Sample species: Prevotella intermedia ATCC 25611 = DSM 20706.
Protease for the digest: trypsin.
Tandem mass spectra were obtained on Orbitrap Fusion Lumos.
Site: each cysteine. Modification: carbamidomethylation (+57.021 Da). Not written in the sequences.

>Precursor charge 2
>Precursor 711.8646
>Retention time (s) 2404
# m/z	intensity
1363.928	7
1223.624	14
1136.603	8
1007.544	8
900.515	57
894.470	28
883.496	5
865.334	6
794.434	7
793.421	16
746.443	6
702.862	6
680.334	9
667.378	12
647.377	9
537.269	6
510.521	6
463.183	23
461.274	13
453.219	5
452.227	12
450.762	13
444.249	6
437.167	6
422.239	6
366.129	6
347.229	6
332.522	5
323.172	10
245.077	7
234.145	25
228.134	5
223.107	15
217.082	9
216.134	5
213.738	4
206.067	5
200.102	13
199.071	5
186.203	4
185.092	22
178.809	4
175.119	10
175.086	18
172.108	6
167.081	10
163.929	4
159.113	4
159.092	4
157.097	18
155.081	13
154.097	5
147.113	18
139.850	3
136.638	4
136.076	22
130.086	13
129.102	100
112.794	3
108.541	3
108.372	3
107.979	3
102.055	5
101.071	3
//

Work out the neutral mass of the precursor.
Result 1421.715 Da; calc: (m/z − 1.00728) × 2.

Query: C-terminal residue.
It is arginine (R).

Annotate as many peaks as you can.
y1 at 175.119, y3 at 452.227, y5 at 680.334, y6 at 793.421, y7 at 894.470, y8 at 1007.544, y9 at 1136.603, y10 at 1223.624, b2 at 200.102, a1 at 101.071, a2 at 172.108, p-H2O²⁺ at 702.862, immonium E at 102.055, immonium Y at 136.076

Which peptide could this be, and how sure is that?
QASELTILDYNR (0.99)

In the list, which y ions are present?
y1, y3, y5, y6, y7, y8, y9 and y10.

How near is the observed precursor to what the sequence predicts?
Theory gives m/z 711.8648; the error is then -0.3 ppm.